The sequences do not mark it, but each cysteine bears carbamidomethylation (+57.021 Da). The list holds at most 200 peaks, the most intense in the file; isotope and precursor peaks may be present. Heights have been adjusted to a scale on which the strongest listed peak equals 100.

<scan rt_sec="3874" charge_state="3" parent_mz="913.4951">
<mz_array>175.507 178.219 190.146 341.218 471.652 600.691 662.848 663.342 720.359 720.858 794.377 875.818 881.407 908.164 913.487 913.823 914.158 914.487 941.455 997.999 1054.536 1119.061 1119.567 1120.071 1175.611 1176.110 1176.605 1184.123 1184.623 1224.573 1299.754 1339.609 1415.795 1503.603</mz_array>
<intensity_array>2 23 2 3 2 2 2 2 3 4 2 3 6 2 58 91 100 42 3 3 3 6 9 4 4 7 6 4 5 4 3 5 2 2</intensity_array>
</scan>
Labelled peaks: 1299.754 y12 | 662.848 b11++ | 720.359 b12++ | 941.455 b18++ | 997.999 b19++ | 1054.536 b20++ | 1119.061 b21++ | 1175.611 b22++ | 913.487 precursor+++ | 720.858 b12++ 13C | 913.823 precursor+++ 13C | 914.158 precursor+++ 13C2 | 914.487 precursor+++ 13C3 | 1119.567 b21++ 13C | 1120.071 b21++ 13C2 | 1176.110 b22++ 13C | 1176.605 b22++ 13C2
Interpretation: IVSRPEELREDDVGTGAGLLEIK(+114.04)K
Reliability: favoured, 75%
Also possible: IVSRPEELREDDVGTGAGLLEIKK(+114.04) (outside chance, 15%)
The peaks do not settle the modification site.
Organism: Homo sapiens
Observed mass: 2737.463 Da

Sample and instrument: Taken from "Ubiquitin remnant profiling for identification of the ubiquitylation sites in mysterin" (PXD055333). The specimen is from Homo sapiens. Experimental condition: strain: HEK293T; material: cells; genotype: mysterin wild type overexpression; extract: K-ε-GG ubiquitin remnant peptide enrichment. The peptides result from digestion with trypsin. Acquired on Orbitrap Fusion Lumos with HCD.